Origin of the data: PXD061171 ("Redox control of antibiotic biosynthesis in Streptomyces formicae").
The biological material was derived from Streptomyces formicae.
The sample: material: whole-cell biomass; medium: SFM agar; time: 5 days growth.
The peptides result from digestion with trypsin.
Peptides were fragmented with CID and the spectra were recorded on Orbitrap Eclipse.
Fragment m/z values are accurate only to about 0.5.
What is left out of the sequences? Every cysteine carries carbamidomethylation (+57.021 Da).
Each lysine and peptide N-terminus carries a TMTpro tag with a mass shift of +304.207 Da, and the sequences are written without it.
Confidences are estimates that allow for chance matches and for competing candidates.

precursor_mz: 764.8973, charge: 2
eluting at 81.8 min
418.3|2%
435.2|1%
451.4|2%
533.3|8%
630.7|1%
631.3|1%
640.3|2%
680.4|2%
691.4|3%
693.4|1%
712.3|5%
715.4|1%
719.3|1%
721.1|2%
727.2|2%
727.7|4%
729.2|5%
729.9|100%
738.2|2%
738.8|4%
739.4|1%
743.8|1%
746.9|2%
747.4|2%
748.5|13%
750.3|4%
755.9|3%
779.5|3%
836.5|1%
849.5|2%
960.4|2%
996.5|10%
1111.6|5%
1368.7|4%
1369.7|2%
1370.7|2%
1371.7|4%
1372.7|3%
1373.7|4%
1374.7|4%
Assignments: {"750.3": "y7", "996.5": "y9 +FV", "1111.6": "y10 +D", "418.3": "b1 +I", "533.3": "b2 +D", "680.4": "b3 +F", "779.5": "b4 +V", "836.5": "b5 +G", "755.9": "precursor-H2O^2"}
Sequence: IDFVGPCFGGR, 0.90
Modified residues: only the fixed ones
Formula: C63[13C]7H106N16[15N]2O18S
Precursor error: -1.8 ppm
Matched intensity: 18%
Protein match: Putative glycosyl transferase (KY5_2661c, A0A291Q7K3)
Protein positions: 206-216